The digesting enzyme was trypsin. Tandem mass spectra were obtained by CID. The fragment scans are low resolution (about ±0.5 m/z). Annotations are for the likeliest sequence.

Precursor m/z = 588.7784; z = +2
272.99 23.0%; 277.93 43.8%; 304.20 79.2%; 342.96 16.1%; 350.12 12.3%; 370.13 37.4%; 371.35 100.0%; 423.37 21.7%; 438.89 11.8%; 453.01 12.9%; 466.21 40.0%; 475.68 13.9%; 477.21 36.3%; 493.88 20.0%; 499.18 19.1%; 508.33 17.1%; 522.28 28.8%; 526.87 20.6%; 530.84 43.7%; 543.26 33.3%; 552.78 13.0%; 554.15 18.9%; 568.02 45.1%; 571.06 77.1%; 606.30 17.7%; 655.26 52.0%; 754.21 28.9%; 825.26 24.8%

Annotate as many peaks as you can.
y(2)+ = 304.20; y(4)+ = 508.33; y(5)+ = 655.26; y(6)+ = 754.21; y(7)+ = 825.26; b(4)+ = 423.37; b(5)+ = 522.28

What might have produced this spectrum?
- THIAVM(ox)GM(ox)ER (confidence 0.99)

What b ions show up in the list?
b4 and b5.

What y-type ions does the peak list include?
y2, y4, y5, y6 and y7.

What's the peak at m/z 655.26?
The ion y(5)+ gives the peak at m/z 655.26; it corresponds to the last 5 residues (MGMER), charge 1+.

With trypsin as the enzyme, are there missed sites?
Zero missed sites.